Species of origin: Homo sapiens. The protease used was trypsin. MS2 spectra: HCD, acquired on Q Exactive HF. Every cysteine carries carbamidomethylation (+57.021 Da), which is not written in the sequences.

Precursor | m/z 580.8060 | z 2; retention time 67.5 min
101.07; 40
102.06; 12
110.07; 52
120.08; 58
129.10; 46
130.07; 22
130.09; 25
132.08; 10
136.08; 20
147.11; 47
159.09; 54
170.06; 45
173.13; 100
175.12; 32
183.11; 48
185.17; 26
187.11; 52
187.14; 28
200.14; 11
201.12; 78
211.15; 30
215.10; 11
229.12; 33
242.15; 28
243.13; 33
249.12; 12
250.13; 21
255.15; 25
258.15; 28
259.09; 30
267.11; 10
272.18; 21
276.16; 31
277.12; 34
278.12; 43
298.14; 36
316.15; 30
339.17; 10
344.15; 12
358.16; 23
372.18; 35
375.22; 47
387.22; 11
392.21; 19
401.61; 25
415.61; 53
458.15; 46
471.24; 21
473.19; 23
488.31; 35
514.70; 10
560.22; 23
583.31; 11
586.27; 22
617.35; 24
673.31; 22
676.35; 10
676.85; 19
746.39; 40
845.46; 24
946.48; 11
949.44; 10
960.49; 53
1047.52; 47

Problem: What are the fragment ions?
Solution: 147.11 = y1 +K | 276.16 = y2 +E | 375.22 = y3 +V | 488.31 = y4 +L | 617.35 = y5 +E | 746.39 = y6 +E | 845.46 = y7 +V | 960.49 = y8 +D | 1047.52 = y9 +S | 201.12 = b2 +LS | 316.15 = b3 +D | 673.31 = b6 +VEE | 129.10 = y1-H2O | 130.09 = y1-NH3 | 258.15 = y2-H2O | 183.11 = b2-H2O | 298.14 = b3-H2O | 173.13 = a2 | 344.15 = int(DVE) | 358.16 = int(VEE) | 372.18 = int(EEL) | 471.24 = int(VEEL) | 473.19 = int(DVEE) | 102.06 = imm E

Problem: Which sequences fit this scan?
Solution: LSDVEELVEK [secure]

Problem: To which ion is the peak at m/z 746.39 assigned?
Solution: m/z 746.39 is assigned as y6, that is, the last 6 residues (EELVEK), charge 1+.

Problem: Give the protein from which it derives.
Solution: Laminin subunit alpha-4 (LAMA4, Q16363), residues 350 to 359.

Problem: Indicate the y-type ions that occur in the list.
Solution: y1, y2, y3, y4, y5, y6, y7, y8 and y9.

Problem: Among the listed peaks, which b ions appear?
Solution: b2, b3 and b6.